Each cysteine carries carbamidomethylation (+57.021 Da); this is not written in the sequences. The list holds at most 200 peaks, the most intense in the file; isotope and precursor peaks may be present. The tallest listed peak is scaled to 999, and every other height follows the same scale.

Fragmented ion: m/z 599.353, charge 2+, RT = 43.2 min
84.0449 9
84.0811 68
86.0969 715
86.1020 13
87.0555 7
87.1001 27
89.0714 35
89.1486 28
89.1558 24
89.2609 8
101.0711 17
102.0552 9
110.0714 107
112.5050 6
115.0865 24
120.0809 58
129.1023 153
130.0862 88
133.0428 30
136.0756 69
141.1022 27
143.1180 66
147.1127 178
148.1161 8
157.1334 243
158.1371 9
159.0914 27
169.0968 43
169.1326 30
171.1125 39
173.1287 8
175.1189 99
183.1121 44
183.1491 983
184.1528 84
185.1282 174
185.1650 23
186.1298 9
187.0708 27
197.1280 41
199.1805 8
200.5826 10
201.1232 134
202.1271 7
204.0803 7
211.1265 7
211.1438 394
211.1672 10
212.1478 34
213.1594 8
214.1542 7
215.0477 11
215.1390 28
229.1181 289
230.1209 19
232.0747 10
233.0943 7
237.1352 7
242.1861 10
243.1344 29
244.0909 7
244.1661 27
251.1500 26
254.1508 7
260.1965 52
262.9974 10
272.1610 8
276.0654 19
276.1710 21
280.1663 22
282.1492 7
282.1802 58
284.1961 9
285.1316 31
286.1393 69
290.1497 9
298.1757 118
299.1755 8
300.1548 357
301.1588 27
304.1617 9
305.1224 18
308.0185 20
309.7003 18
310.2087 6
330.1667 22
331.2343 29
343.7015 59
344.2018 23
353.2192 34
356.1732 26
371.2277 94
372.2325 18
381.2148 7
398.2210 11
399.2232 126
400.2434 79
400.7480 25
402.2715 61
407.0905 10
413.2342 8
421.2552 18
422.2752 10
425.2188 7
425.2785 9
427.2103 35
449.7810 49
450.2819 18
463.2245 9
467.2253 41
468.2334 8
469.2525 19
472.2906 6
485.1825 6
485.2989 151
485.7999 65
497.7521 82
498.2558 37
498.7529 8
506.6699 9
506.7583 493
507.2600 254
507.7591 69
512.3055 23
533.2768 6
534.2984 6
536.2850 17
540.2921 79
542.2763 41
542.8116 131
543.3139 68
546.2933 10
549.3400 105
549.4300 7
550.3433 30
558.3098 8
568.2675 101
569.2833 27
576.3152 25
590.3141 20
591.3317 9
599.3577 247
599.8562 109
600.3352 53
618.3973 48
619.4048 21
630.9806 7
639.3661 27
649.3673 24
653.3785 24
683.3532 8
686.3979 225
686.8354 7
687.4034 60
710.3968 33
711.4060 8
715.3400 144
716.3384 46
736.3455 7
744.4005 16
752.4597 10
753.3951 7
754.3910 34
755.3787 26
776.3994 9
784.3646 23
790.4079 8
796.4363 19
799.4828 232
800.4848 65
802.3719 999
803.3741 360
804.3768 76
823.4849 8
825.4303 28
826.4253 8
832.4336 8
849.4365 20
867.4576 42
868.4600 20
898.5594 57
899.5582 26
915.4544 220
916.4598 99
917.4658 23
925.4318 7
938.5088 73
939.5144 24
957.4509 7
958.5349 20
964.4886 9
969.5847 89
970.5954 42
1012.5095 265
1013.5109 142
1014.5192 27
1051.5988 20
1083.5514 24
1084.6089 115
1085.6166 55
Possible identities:
#1 IDAVIHFAALK (99%)
Explained intensity: 37%
Cleavages seen: 10 of 10
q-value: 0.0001
Protein match: UDP-glucose 4-epimerase (PSYICH_LOCUS11013, A0A9P0D273)
Protein positions: 118-128
Organism: Psylliodes chrysocephalus
Neutral mass: 1196.691 Da
Annotation: 84.08 is immonium K-NH3, 86.10 is immonium L/I, 87.10 is immonium L/I isotope, 110.07 is immonium H, 120.08 is immonium F, 129.10 is y1-H2O, 130.09 is y1-NH3, 147.11 is y1, 148.12 is y1 isotope, 201.12 is a2, 202.13 is a2 isotope, 229.12 is b2, 230.12 is b2 isotope, 242.19 is y2-H2O, 260.20 is y2, 272.16 is a3, 284.20 is internal-AVI, 286.14 is internal-DAV, 290.15 is internal-FAA, 300.15 is b3, 301.16 is b3 isotope, 331.23 is y3, 343.70 is y6++, 344.20 is y6++ isotope, 356.17 is internal-HFA, 371.23 is a4, 372.23 is a4 isotope, 381.21 is b4-H2O, 398.22 is internal-IHF, 399.22 is b4, 400.24 is y7++, 400.75 is y7++ isotope, 402.27 is y4, 421.26 is internal-AVIH, 427.21 is internal-HFAA, 449.78 is y8++, 450.28 is y8++ isotope, 469.25 is internal-IHFA, 485.30 is y9++, 485.80 is y9++ isotope, 512.31 is b5, 534.30 is y10-NH3++, 542.81 is y10++, 543.31 is y10++ isotope, 549.34 is y5, 550.34 is y5 isotope, 649.37 is b6, 686.40 is y6, 687.40 is y6 isotope, 796.44 is b7, 799.48 is y7, 800.48 is y7 isotope, 898.56 is y8, 899.56 is y8 isotope, 938.51 is b9, 939.51 is b9 isotope, 969.58 is y9, 970.60 is y9 isotope, 1051.60 is b10, 1084.61 is y10, 1085.62 is y10 isotope
Another precursor seems to contribute: IAPISFTYER/2 at m/z 598.82, with 175.12 is y1, 185.13 is b2, 282.18 is b3, 304.16 is y2, 467.23 is y3, 715.34 is y5, 802.37 is y6, 915.45 is y7, 1012.51 is y8, 1083.55 is y9

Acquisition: The sample was prepared from Psylliodes chrysocephalus. Conditions of this sample: material: whole body, adult females (pool of 4). The protease here was trypsin. The mass spectrometer used was Q Exactive, with HCD as the fragmentation method.